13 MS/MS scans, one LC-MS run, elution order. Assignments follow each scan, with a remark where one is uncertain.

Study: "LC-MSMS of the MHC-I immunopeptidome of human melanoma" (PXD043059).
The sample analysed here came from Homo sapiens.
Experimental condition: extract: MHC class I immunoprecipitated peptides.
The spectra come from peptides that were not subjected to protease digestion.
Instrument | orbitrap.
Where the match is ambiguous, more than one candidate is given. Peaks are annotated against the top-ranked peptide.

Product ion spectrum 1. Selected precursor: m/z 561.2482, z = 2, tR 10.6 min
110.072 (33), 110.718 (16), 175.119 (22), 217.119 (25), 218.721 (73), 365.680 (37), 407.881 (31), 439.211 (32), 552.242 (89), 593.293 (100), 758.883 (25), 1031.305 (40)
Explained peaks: -
Proposed peptide: no confident match
Neutral mass: 1120.482 Da

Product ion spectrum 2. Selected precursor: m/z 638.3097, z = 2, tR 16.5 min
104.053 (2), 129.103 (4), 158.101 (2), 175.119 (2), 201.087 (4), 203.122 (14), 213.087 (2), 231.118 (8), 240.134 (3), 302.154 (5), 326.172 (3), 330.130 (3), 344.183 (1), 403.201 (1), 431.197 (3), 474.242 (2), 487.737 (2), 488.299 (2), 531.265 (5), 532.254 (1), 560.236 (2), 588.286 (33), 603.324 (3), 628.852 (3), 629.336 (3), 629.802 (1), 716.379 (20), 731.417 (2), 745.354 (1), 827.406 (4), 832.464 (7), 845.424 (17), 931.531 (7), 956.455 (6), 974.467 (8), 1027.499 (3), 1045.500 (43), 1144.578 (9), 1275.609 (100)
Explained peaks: -
Proposed peptide: none found
Neutral mass: 1274.605 Da

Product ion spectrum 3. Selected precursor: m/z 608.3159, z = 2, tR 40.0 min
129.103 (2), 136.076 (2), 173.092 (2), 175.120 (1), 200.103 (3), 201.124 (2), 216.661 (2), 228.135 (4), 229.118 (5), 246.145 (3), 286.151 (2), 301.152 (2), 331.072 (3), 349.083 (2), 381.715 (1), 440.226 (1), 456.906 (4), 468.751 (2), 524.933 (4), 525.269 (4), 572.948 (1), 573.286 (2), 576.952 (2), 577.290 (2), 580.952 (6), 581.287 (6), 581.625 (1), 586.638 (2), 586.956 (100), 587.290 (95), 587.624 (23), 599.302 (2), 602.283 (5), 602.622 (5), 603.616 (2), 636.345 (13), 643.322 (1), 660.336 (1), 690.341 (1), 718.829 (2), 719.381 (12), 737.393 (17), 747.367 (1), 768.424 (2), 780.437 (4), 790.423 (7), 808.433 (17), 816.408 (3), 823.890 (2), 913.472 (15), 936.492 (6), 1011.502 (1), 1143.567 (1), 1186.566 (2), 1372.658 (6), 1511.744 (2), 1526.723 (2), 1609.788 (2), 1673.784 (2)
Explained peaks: -
Proposed peptide: none found
Neutral mass: 1214.617 Da

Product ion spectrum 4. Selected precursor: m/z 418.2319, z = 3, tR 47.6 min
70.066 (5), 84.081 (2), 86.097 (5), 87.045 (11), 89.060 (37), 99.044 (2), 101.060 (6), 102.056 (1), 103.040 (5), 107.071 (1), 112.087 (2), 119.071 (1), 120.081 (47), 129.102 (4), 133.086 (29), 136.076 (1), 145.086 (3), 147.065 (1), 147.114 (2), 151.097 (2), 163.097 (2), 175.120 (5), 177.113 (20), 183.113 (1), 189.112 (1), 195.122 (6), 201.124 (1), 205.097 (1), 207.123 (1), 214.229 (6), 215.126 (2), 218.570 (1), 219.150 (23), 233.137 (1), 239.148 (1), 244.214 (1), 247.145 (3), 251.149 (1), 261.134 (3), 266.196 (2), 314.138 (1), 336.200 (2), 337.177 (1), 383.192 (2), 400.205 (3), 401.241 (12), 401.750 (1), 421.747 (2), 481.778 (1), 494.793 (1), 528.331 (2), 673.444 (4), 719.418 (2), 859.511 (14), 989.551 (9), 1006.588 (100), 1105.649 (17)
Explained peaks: -
Proposed peptide: unassigned
Neutral mass: 1251.674 Da

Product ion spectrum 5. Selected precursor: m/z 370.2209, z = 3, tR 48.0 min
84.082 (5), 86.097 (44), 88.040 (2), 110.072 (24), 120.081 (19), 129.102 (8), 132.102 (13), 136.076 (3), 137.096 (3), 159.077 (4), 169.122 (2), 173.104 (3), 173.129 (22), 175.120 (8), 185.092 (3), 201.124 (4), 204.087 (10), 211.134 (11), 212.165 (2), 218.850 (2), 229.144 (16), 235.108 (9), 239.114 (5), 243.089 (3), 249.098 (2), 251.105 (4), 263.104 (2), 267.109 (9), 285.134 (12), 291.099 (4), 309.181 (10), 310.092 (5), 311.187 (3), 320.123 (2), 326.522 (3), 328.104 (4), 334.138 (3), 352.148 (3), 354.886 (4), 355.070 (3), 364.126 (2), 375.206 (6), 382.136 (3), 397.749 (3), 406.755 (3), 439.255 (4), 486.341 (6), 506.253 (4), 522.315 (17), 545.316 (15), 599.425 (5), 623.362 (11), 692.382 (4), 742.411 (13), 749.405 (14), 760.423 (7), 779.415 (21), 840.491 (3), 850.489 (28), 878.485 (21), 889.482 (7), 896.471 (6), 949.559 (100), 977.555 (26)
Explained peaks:
m/z 84.082: imm(K-NH3)
m/z 86.097: imm(L/I)
m/z 88.040: imm(D)
m/z 110.072: imm(H)
m/z 132.102: y1
m/z 239.114: a2
m/z 249.098: b2-H2O
m/z 267.109: b2
m/z 364.126: b3-H2O
m/z 382.136: b3
m/z 486.341: y4
m/z 599.425: y5
m/z 779.415: b6
m/z 850.489: a7
m/z 878.485: b7
m/z 949.559: a8
m/z 977.555: b8
Proposed peptide: HEDKIRVVL - 0.95
Chemical formula: C49H85N15O14
Monoisotopic mass: 1107.6400 Da
Neutral mass: 1107.641 Da
Residues whose order the peaks leave open: H1-E2

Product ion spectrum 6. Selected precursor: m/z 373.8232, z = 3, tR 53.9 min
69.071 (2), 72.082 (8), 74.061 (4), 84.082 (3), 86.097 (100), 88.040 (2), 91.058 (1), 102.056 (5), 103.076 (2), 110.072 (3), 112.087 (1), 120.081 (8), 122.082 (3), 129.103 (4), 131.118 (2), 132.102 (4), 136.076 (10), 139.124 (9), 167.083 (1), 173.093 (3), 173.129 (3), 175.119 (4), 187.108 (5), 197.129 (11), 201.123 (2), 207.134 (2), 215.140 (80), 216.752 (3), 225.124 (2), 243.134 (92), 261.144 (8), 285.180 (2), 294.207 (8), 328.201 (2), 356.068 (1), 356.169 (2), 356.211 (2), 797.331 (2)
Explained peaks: -
Proposed peptide: unassigned
Neutral mass: 1118.448 Da

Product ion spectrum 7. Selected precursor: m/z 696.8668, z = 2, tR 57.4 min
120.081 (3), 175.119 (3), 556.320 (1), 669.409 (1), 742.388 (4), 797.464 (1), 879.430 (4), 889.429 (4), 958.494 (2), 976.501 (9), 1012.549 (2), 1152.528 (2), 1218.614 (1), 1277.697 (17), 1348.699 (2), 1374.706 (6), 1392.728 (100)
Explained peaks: -
Proposed peptide: unknown
Neutral mass: 1391.719 Da

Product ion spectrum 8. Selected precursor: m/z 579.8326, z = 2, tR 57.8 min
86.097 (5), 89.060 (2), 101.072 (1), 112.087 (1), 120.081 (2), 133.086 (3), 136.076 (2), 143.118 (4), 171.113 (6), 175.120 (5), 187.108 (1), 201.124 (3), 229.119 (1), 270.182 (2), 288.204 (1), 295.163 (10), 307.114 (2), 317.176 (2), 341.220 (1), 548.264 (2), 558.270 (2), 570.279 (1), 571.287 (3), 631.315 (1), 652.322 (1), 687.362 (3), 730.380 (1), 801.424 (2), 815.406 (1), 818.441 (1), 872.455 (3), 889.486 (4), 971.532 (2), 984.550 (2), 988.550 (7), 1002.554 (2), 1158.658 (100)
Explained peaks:
m/z 112.087: imm(R-NH3)
m/z 143.118: a2
m/z 171.113: b2
m/z 175.120: y1
m/z 270.182: b3
m/z 341.220: b4
m/z 631.315: y4-NH3
m/z 730.380: y5-NH3
m/z 801.424: y6-NH3
m/z 818.441: y6
m/z 872.455: y7-NH3
m/z 889.486: y7
m/z 971.532: y8-NH3
m/z 984.550: b9
m/z 988.550: y8
m/z 1158.658: prec
Proposed peptide: AVVAAVMWRR - 0.90
Chemical formula: C52H87N17O11S
Monoisotopic mass: 1157.6492 Da
Neutral mass: 1157.651 Da
Residues whose order the peaks leave open: A1-V2, A5-R9

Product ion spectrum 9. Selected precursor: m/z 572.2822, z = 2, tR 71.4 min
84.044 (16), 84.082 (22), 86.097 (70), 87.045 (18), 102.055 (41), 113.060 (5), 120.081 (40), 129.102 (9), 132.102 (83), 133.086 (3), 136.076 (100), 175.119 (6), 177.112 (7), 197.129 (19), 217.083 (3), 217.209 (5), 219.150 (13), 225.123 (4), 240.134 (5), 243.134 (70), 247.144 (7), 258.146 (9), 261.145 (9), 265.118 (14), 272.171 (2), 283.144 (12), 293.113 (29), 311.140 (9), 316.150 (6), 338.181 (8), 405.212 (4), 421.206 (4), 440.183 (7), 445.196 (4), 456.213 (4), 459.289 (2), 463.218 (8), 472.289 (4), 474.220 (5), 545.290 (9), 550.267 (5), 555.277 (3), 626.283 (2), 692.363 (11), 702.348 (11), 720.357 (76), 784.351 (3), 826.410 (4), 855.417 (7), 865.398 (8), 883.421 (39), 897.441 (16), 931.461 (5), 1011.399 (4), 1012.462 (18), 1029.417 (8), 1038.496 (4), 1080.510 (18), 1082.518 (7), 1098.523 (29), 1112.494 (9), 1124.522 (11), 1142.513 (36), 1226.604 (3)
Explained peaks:
m/z 84.044: imm(E-H2O)
m/z 84.082: imm(K-NH3)
m/z 86.097: imm(L/I)
m/z 102.055: imm(E)
m/z 120.081: imm(F)
m/z 132.102: y1
m/z 136.076: imm(Y)
m/z 217.083: int ES
m/z 219.150: int VF-CO
m/z 240.134: b2-H2O
m/z 243.134: y2-H2O
m/z 247.144: int VF
m/z 258.146: b2
m/z 261.145: y2
m/z 265.118: int YE-CO
m/z 283.144: int FY-CO
m/z 293.113: int YE
m/z 311.140: int FY
m/z 316.150: int SEV
m/z 440.183: int FYE
m/z 445.196: int ESEV
m/z 456.213: b4-H2O
m/z 463.218: int SEVF
m/z 474.220: b4
m/z 555.277: b5-H2O
m/z 692.363: a6
m/z 702.348: b6-H2O
m/z 720.357: b6
m/z 883.421: b7
m/z 1012.462: b8
Proposed peptide: KESEVFYEL - 0.80; else other - 0.20
Neutral mass: 1142.550 Da

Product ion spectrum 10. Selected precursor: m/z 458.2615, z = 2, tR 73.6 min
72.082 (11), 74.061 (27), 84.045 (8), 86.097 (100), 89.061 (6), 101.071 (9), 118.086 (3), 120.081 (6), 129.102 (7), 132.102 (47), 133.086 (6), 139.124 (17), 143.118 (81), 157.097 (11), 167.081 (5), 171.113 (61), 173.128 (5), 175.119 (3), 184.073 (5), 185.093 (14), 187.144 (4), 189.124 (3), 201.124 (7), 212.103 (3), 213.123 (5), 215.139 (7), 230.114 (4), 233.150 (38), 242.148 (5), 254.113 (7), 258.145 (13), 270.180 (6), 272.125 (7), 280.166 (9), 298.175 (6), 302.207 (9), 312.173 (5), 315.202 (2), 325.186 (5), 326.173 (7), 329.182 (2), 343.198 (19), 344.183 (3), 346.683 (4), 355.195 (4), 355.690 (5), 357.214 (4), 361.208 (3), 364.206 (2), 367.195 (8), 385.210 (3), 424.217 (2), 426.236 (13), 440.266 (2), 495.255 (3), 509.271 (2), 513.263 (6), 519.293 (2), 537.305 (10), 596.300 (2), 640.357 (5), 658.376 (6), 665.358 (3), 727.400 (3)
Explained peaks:
m/z 74.061: imm(T)
m/z 86.097: imm(L/I)
m/z 132.102: y1
m/z 143.118: a2
m/z 171.113: b2
m/z 173.128: int LS-CO
m/z 187.144: int TI-CO
m/z 189.124: y2
m/z 201.124: int LS
m/z 215.139: int TI
m/z 258.145: b3
m/z 329.182: b4
m/z 426.236: b5
m/z 509.271: b6-H2O
m/z 658.376: y7
m/z 727.400: b8
Proposed peptide: GLSAPTISGL - 0.70; else other - 0.30
Neutral mass: 914.508 Da

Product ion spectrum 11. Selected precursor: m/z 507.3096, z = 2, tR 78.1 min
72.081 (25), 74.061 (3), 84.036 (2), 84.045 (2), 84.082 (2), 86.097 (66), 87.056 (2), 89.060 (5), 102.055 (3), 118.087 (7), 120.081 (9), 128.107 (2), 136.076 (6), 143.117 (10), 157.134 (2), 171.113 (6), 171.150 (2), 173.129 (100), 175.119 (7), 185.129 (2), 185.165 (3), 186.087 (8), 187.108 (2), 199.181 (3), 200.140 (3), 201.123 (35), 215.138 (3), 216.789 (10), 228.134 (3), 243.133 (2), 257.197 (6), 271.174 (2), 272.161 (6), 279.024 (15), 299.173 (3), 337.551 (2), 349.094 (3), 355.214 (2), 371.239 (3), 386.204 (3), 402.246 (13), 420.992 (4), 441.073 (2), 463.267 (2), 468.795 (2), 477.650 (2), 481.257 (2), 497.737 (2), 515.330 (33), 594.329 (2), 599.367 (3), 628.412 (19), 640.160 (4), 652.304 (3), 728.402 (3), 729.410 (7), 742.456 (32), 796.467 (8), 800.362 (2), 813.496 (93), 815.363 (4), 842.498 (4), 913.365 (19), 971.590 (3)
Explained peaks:
m/z 86.097: imm(L/I)
m/z 87.056: imm(N)
m/z 157.134: int IA-CO
m/z 173.129: a2
m/z 175.119: y1
m/z 185.129: int IA
m/z 186.087: int AN
m/z 200.140: int NL-CO
m/z 201.123: b2
m/z 228.134: int NL
m/z 271.174: y2-NH3
m/z 272.161: b3
m/z 299.173: int IAN
m/z 386.204: b4
m/z 402.246: y3
m/z 515.330: y4
m/z 628.412: y5
m/z 742.456: y6
m/z 796.467: y7-NH3
m/z 813.496: y7
Proposed peptide: SIANLINLR - 0.90
Chemical formula: C44H80N14O13
Monoisotopic mass: 1012.6029 Da
Neutral mass: 1012.605 Da
Residues whose order the peaks leave open: S1-I2, N7-L8

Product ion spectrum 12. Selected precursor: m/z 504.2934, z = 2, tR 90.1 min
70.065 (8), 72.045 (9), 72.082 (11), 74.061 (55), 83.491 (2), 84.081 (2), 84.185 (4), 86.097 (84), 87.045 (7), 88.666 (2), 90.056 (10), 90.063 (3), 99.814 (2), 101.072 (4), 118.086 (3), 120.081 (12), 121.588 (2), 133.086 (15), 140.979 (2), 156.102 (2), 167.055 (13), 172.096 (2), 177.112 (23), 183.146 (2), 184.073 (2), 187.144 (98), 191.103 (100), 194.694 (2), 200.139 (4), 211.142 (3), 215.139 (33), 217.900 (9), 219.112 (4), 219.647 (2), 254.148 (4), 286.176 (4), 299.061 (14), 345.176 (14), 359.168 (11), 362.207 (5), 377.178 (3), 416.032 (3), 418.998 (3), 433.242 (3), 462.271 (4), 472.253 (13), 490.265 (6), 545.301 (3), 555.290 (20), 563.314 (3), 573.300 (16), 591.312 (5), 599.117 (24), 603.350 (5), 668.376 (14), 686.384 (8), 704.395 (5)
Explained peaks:
m/z 72.045: y1-H2O
m/z 74.061: a1
m/z 86.097: imm(L/I)
m/z 90.056: y1
m/z 120.081: imm(F)
m/z 187.144: a2
m/z 191.103: y2
m/z 215.139: b2
m/z 219.112: int FA
m/z 286.176: y3-H2O
m/z 362.207: b3
m/z 377.178: int FAGT
m/z 433.242: b4
m/z 462.271: a5
m/z 472.253: b5-H2O
m/z 490.265: b5
m/z 563.314: a6
m/z 573.300: b6-H2O
m/z 591.312: b6
m/z 686.384: b7-H2O
m/z 704.395: b7
Proposed peptide: TIFAGTLITA - 0.95
Chemical formula: C47H78N10O14
Monoisotopic mass: 1006.5699 Da
Neutral mass: 1006.572 Da
Residues whose order the peaks leave open: T1-I2

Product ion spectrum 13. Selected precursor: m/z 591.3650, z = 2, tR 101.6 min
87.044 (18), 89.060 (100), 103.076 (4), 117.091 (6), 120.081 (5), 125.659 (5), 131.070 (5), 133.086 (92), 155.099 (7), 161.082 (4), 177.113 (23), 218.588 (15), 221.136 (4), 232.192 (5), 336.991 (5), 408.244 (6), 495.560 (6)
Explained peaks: -
Proposed peptide: no peptide assigned
Neutral mass: 1180.715 Da